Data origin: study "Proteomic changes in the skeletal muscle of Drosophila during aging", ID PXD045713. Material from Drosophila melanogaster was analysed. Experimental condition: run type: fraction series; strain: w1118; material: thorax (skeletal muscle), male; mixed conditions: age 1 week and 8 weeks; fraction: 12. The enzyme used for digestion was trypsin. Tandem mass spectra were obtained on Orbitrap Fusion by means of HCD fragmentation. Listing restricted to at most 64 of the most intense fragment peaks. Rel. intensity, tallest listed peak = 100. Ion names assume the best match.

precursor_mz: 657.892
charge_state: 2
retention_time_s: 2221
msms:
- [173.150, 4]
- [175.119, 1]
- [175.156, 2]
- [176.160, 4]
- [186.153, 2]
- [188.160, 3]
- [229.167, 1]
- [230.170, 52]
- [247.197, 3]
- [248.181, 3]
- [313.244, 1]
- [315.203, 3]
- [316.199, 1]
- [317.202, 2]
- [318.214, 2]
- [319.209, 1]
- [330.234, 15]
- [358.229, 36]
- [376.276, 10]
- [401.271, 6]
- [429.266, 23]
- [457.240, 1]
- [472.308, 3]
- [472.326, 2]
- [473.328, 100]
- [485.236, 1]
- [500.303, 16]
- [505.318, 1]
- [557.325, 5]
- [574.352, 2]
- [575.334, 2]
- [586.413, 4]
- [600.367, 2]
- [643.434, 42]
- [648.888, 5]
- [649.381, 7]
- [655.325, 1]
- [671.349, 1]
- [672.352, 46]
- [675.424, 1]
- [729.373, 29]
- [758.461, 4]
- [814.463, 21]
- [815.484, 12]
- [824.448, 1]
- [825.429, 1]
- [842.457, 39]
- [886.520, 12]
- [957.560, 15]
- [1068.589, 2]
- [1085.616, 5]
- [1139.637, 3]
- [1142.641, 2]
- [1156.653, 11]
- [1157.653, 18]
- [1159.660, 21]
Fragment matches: y1 (376.276); y2 (473.328); y3 (586.413); y4 (643.434); y5 (758.461); y6 (815.484); y7 (886.520); y8 (957.560); b1 (358.229); b2 (429.266); b3 (500.303); b4 (557.325); b5 (672.352); b6 (729.373); b7 (842.457); b5-NH3 (655.325); b7-H2O (824.448); b7-NH3 (825.429); a1 (330.234); a2 (401.271); a3 (472.308); a7 (814.463); precursor-H2O++ (648.888); precursor-NH3++ (649.381); intact tag (230.170)
Interpretation: [TMT6plex]-QAAGDGLPK[TMT6plex] (secure, 99%)
Mods: a TMT 6/10/11-plex tag on the N-terminus and a TMT 6/10/11-plex tag on K9; Bonds covered: 8 of 8; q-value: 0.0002; Species: Drosophila melanogaster; Neutral mass: 1313.769 Da; Order not fixed by the main ion series: none